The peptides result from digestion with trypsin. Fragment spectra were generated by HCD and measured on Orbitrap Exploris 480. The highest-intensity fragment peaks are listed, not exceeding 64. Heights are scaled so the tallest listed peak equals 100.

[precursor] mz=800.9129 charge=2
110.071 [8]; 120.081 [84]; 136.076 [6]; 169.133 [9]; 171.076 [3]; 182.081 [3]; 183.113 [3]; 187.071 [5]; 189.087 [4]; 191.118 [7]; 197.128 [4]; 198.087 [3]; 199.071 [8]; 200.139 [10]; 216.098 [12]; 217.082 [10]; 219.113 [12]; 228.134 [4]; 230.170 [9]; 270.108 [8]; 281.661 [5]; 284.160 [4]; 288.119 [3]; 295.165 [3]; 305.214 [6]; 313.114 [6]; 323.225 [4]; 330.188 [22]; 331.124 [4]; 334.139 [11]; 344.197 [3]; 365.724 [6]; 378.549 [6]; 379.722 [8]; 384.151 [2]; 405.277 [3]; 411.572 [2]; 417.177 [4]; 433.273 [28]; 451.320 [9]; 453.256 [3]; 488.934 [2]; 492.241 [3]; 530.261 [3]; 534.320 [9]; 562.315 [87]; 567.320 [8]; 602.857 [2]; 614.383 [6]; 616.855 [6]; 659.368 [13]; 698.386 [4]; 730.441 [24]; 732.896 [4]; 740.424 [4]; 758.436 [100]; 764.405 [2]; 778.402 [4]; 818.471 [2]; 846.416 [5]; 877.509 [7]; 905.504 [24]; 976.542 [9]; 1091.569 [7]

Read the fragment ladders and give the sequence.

Precursor at m/z 800.9129 and 2+, hence neutral mass 1599.811 Da.

Start at 1.007 (a proton) and follow the b series from the N-terminus:
b1 433.273: +432.266 = Q with the terminal +304.21
b2 562.315: +129.042 = E
b3 659.368: +97.053 = P
b4 758.436: +99.068 = V
b5 905.504: +147.068 = F
b6 976.542: +71.038 = A
b7 1091.569: +115.027 = D
From the last b ion to the whole peptide (MH+ - H2O): 491.24 = a stretch of undetermined residues

These singly charged ions give only part of the sequence: (tmtpro)-QEPVFAD<gap 491.24>.

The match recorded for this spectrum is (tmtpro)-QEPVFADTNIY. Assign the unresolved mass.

491.24 = TNIY (calculated 491.238)
Whole peptide: calculated 1599.811 Da, measured 1599.811.

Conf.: 99%
Interpreted peaks: 120.081 -> immonium F; 136.076 -> immonium Y; 169.133 -> int(PV-CO); 182.081 -> y1; 187.071 -> int(AD); 189.087 -> int(DT-CO); 191.118 -> int(FA-CO); 197.128 -> int(PV); 198.087 -> int(TN-H2O); 199.071 -> int(DT-H2O); 200.139 -> int(NI-CO); 216.098 -> int(TN); 217.082 -> int(DT); 219.113 -> int(FA); 228.134 -> int(NI); 270.108 -> int(ADT-H2O); 288.119 -> int(ADT); 295.165 -> y2; 305.214 -> tag ion; 313.114 -> int(DTN-H2O); 331.124 -> int(DTN); 334.139 -> int(FAD); 344.197 -> int(PVF); 405.277 -> a1; 433.273 -> b1; 492.241 -> y4-H2O; 530.261 -> int(PVFAD); 534.320 -> a2; 562.315 -> b2; 659.368 -> b3; 730.441 -> a4; 740.424 -> b4-H2O; 758.436 -> b4; 877.509 -> a5; 905.504 -> b5; 976.542 -> b6; 1091.569 -> b7